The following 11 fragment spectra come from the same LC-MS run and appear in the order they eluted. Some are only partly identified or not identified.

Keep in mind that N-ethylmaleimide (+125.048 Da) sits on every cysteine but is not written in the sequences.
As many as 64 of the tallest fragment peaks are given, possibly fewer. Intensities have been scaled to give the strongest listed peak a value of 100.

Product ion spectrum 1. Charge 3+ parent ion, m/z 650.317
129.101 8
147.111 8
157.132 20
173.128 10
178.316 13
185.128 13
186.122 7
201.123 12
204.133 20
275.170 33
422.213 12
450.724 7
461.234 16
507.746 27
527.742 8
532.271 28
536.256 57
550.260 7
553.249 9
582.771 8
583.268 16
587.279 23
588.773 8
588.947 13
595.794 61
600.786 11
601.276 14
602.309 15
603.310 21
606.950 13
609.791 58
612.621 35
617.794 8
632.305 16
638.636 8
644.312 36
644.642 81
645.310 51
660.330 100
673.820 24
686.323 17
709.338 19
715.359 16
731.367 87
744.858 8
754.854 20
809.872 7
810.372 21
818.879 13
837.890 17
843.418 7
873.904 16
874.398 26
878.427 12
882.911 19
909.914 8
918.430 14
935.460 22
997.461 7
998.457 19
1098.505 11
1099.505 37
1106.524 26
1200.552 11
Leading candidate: LAQQHHQGNGFAGAAGEAGK (0.99)
Mods: none
Chemical formula: C82H125N29O27
Explained intensity: 79%
Backbone bonds with an ion: 18 of 19
Residues whose order the peaks leave open: G16-E17
Explained peaks:
129.101: y1-H2O
147.111: y1
157.132: a2
185.128: b2
186.122: y2-H2O
204.133: y2
275.170: y3
422.213: b7++
450.724: b8++
461.234: y5
507.746: b9++
527.742: b10-NH3++
532.271: y6
536.256: b10++
600.786: b11-H2O++
601.276: b11-NH3++
603.310: y7
609.791: b11++
612.621: y19+++
617.794: y14++
644.312: prec-H2O+++
644.642: prec-NH3+++
645.310: b12++
660.330: y8
673.820: b13++
686.323: y15++
709.338: b14++
715.359: b6
731.367: y9
744.858: b15++
754.854: y16++
809.872: y17-H2O++
810.372: y17-NH3++
818.879: y17++
837.890: b17++
843.418: b7
873.904: y18-H2O++
874.398: y18-NH3++
878.427: y10
882.911: y18++
909.914: y19-NH3++
918.430: y19++
935.460: y11
997.461: b9-NH3
1106.524: y13
1200.552: b11-H2O

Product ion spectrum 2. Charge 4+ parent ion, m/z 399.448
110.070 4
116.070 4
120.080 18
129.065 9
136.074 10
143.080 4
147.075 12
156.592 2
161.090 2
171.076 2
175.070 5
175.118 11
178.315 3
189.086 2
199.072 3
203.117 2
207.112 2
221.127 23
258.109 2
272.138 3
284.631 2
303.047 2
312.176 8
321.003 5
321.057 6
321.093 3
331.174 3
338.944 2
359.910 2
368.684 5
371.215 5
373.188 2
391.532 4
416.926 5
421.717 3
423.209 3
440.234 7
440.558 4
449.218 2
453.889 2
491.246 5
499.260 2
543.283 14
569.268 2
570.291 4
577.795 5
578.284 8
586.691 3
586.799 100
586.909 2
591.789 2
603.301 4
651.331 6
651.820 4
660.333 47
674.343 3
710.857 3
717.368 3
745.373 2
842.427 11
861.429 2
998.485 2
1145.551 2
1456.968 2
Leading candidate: SSTFSSRPAAYQHR (0.99)
Mods: none
Chemical formula: C68H103N23O22
Explained intensity: 74%
Backbone bonds with an ion: 11 of 13
Residues whose order the peaks leave open: S6-R7
Explained peaks:
110.070: immonium H
120.080: immonium F
136.074: immonium Y
143.080: AA internal
147.075: a2
156.592: y2++
161.090: ST-CO internal
171.076: ST-H2O internal
175.070: b2
175.118: y1
189.086: ST internal
258.109: b3-H2O
312.176: y2
331.174: SSR internal
373.188: y6++
391.532: y10+++
421.717: y7++
423.209: y3-NH3
440.234: y3
440.558: y11+++
491.246: y8-NH3++
543.283: y9++
569.268: b11-H2O++
577.795: y10-H2O++
578.284: b11++
586.799: y10++
603.301: y4
651.331: y11-H2O++
651.820: y11-NH3++
660.333: y11++
674.343: y5
710.857: y12++
745.373: y6
842.427: y7

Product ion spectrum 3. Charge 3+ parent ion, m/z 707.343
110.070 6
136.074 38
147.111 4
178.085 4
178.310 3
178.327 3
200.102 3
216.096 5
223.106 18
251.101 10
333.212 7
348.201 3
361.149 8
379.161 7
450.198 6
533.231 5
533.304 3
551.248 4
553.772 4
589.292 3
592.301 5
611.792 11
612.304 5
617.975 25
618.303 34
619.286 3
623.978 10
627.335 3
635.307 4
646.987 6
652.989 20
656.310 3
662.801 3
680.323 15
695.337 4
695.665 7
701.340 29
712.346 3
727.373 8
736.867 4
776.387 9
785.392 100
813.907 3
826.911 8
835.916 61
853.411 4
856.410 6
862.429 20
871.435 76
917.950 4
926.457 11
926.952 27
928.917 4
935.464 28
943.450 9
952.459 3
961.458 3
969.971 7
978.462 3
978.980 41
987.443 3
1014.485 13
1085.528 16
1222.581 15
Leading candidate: YSQATPLHHAASEGHAESVK (0.99)
Mods: none
Chemical formula: C91H138N28O31
Explained intensity: 84%
Backbone bonds with an ion: 15 of 19
Residues whose order the peaks leave open: G14-E17, S18-V19
Explained peaks:
110.070: immonium H
136.074: immonium Y
147.111: y1
200.102: QA internal
216.096: SQ internal
223.106: a2
251.101: b2
333.212: y3
348.201: PLH internal
361.149: b3-H2O
379.161: b3
450.198: b4
533.231: b5-H2O
551.248: b5
553.772: b10++
589.292: b11++
611.792: y12++
623.978: y18+++
627.335: PLHHAA internal
652.989: y19+++
680.323: y13++
701.340: prec-H2O+++
727.373: y7
736.867: y14++
776.387: y15-H2O++
785.392: y15++
826.911: y16-H2O++
835.916: y16++
856.410: y8
862.429: y17-H2O++
871.435: y17++
926.457: y18-H2O++
926.952: y18-NH3++
928.917: b18-H2O++
935.464: y18++
943.450: y9
969.971: y19-H2O++
978.462: b19-H2O++
978.980: y19++
1014.485: y10
1085.528: y11
1222.581: y12

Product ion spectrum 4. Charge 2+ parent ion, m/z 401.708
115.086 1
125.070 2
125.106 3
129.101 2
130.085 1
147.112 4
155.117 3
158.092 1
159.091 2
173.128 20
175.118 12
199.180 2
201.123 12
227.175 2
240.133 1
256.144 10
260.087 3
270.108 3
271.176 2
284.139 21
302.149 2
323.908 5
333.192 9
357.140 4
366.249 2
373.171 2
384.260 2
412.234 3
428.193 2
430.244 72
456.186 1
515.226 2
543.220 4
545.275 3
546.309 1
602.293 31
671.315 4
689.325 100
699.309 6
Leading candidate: LSGDPWK (0.99)
Mods: none
Chemical formula: C37H55N9O11
Explained intensity: 85%
Backbone bonds with an ion: 6 of 6
Residues whose order the peaks leave open: none
Explained peaks:
129.101: y1-H2O
130.085: y1-NH3
147.112: y1
159.091: immonium W
173.128: a2
201.123: b2
240.133: b3-H2O
256.144: PW-CO internal
260.087: SGD internal
270.108: GDP internal
284.139: PW internal
333.192: y2
357.140: SGDP internal
373.171: b4
412.234: y3-H2O
430.244: y3
456.186: GDPW internal
545.275: y4
602.293: y5
671.315: y6-H2O
689.325: y6

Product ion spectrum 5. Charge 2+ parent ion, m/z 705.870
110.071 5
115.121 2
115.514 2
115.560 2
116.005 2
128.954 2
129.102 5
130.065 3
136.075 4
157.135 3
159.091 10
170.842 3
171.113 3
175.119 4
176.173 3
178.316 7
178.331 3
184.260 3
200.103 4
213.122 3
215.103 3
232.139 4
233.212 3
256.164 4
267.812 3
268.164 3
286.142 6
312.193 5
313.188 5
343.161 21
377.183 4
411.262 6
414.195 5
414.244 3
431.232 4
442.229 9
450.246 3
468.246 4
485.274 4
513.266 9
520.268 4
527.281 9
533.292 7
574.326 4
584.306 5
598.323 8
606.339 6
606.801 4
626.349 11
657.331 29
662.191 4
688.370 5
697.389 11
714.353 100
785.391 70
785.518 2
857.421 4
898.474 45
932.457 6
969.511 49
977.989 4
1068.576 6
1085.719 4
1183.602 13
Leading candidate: GAVDVALAGPAQEGR (0.99)
Mods: none
Chemical formula: C59H99N19O21
Explained intensity: 69%
Backbone bonds with an ion: 9 of 14
Residues whose order the peaks leave open: G1-V3, P10-E13
Explained peaks:
171.113: AV internal
175.119: y1
200.103: AQ internal
215.103: VD internal
232.139: y2
256.164: ALA internal
286.142: AVD internal
313.188: ALAG internal
343.161: b4
442.229: b5
485.274: a6
513.266: b6
626.349: b7
657.331: y6
697.389: b8
714.353: y7
785.391: y8
898.474: y9
969.511: y10
1068.576: y11
1183.602: y12

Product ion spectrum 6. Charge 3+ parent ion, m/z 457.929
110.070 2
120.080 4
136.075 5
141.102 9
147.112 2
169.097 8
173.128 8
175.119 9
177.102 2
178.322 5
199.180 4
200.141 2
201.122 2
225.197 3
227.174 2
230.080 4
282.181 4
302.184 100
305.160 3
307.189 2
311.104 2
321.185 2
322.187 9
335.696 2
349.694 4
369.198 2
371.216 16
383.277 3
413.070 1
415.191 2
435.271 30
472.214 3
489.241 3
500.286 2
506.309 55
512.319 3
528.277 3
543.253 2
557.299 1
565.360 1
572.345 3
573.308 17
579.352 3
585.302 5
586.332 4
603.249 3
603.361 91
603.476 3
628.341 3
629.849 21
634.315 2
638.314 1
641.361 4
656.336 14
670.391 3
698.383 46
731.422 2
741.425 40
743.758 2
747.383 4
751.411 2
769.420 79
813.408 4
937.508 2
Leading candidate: IIREEGAPALFR (0.99)
Mods: none
Chemical formula: C62H102N18O17
Explained intensity: 83%
Backbone bonds with an ion: 11 of 11
Residues whose order the peaks leave open: none
Explained peaks:
120.080: immonium F
141.102: AP-CO internal
169.097: AP internal
175.119: y1
199.180: a2
227.174: b2
282.181: PAL internal
302.184: y5++
305.160: y2-NH3
321.185: b5++
322.187: y2
349.694: b6++
383.277: b3
415.191: REE internal
435.271: y3
472.214: REEG internal
506.309: y4
512.319: b4
528.277: IREE internal
573.308: y10++
586.332: y5-NH3
603.361: y5
629.849: y11++
641.361: b5
670.391: a6
698.383: b6
731.422: y7
741.425: a7
751.411: b7-H2O
769.420: b7
937.508: b9

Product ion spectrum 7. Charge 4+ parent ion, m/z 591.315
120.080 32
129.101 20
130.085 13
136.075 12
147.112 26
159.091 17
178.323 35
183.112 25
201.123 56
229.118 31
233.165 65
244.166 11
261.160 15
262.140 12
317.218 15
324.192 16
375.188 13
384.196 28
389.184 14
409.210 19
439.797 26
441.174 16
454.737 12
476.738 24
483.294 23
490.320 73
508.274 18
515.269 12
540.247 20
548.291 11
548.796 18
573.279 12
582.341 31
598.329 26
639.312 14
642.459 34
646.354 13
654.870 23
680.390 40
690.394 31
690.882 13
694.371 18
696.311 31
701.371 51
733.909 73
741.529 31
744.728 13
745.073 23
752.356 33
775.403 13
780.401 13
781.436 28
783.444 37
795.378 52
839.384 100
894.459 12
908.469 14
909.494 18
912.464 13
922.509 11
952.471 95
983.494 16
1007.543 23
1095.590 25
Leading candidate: FIAVTHGSQVQVWQTPSHLAR (0.90)
Mods: none
Chemical formula: C107H164N32O29
Explained intensity: 16%
Backbone bonds with an ion: 5 of 20
Residues whose order the peaks leave open: F1-I2, A3-V12, P16-R21
Explained peaks:
120.080: immonium F
159.091: immonium W
233.165: a2
261.160: b2
548.291: y9++
680.390: y6
701.371: y19+++
781.436: y7
909.494: y8
Apparently also in the isolation window: SDTHVVLLGLK (2+, m/z 591.35): y1 147.112, y3 317.218, b4 441.174, b5 540.247, b6 639.312, y6 642.459, y7 741.529, b9 922.509

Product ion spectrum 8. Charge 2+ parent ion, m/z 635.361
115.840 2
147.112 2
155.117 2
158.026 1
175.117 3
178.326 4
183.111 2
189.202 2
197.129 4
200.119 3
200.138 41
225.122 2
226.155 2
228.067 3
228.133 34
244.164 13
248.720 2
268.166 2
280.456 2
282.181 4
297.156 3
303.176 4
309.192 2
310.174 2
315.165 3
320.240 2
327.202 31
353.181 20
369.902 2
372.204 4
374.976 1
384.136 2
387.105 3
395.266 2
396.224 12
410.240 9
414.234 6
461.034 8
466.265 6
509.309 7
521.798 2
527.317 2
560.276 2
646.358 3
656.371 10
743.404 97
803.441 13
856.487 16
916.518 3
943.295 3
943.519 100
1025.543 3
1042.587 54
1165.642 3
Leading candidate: NLVSLPTIEQR (0.50); NLVSLPTLEQR (0.50)
Explained peaks under the best match:
175.117: y1
200.138: a2
228.133: b2
303.176: y2
309.192: b3-H2O
310.174: b3-NH3
315.165: y5-NH3++
327.202: b3
372.204: y6++
396.224: b4-H2O
414.234: b4
509.309: b5-H2O
521.798: y9++
527.317: b5
743.404: y6
856.487: y7
943.519: y8
1042.587: y9

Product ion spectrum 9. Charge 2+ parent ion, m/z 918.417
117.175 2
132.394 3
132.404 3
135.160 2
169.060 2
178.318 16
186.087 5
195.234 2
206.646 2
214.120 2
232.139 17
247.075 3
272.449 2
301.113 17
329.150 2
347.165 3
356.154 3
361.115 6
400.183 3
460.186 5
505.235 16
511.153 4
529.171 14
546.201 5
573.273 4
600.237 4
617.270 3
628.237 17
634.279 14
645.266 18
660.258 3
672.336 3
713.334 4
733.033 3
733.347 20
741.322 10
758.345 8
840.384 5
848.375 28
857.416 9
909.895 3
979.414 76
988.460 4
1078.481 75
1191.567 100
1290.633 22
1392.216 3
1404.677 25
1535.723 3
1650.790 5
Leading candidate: GQDMNVLVMDVEGTDGR (0.99)
Mods: none
Chemical formula: C73H122N22O29S2
Explained intensity: 88%
Backbone bonds with an ion: 13 of 16
Residues whose order the peaks leave open: G1-Q2, G13-T14, G16-R17
Explained peaks:
169.060: b2-NH3
186.087: b2
214.120: NV internal
232.139: y2
247.075: DM internal
301.113: b3
347.165: y3
361.115: DMN internal
460.186: DMNV internal
505.235: y5
529.171: b5-NH3
546.201: b5
617.270: a6
628.237: b6-NH3
634.279: y6
645.266: b6
733.347: y7
741.322: b7-NH3
758.345: b7
840.384: b8-NH3
848.375: y8
857.416: b8
909.895: prec-NH3++
979.414: y9
988.460: b9
1078.481: y10
1191.567: y11
1290.633: y12
1404.677: y13
1535.723: y14

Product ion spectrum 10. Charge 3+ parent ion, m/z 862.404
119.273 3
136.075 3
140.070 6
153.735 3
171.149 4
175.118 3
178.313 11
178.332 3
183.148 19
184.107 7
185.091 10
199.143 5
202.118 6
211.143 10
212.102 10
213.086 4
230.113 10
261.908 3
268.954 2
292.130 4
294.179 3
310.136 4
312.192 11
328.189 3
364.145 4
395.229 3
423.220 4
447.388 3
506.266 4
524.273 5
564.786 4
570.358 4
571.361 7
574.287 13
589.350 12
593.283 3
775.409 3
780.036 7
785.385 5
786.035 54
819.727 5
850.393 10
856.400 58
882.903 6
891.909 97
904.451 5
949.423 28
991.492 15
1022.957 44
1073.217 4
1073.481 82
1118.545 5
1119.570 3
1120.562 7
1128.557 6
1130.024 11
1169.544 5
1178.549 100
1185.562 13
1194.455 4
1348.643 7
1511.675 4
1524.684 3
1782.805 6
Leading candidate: QTPITFDPSSYYGHSEADLGIMR (0.99)
Mods: none
Chemical formula: C114H169N29O38S
Explained intensity: 84%
Backbone bonds with an ion: 15 of 22
Residues whose order the peaks leave open: Q1-T2, P8-S10, A17-D18, L19-M22
Explained peaks:
136.075: immonium Y
175.118: y1
183.148: PI-CO internal
185.091: PS internal
202.118: a2
211.143: PI internal
212.102: b2-H2O
213.086: b2-NH3
230.113: b2
294.179: TPI-H2O internal
310.136: b3-NH3
312.192: TPI internal
423.220: b4-NH3
524.273: b5-NH3
564.786: y10++
574.287: PITFD internal
589.350: y5
593.283: y11++
775.409: y7
785.385: b7-H2O
786.035: y21+++
856.400: prec-H2O+++
882.903: y16-H2O++
891.909: y16++
904.451: y8
949.423: y17++
991.492: y9
1022.957: y18++
1073.481: y19++
1128.557: y10
1130.024: y20++
1169.544: y21-H2O++
1178.549: y21++
1185.562: y11
1348.643: y12
1511.675: y13
1782.805: y16

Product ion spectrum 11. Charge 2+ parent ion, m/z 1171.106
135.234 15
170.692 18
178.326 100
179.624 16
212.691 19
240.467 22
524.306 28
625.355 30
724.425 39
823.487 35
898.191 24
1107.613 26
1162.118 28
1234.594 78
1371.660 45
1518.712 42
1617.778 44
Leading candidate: TPLAELVVFHPEQQYLDDVK (0.90)
Mods: none
Chemical formula: C108H165N25O33
Explained intensity: 65%
Backbone bonds with an ion: 5 of 19
Residues whose order the peaks leave open: T1-L6, P11-K20
Explained peaks:
524.306: PLAEL internal
625.355: b6
724.425: b7
823.487: b8
1107.613: b10
1162.118: prec-H2O++
1234.594: y10
1371.660: y11
1518.712: y12
1617.778: y13

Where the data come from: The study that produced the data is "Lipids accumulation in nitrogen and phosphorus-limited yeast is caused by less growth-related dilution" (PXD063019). The study's record names Yarrowia lipolytica and Rhodotorula toruloides. Conditions of this sample: strain: IFO0880; material: cells; method: label-free data-dependent acquisition, Orbitrap Fusion Lumos. Digestion protease: trypsin. Fragmentation was carried out by HCD.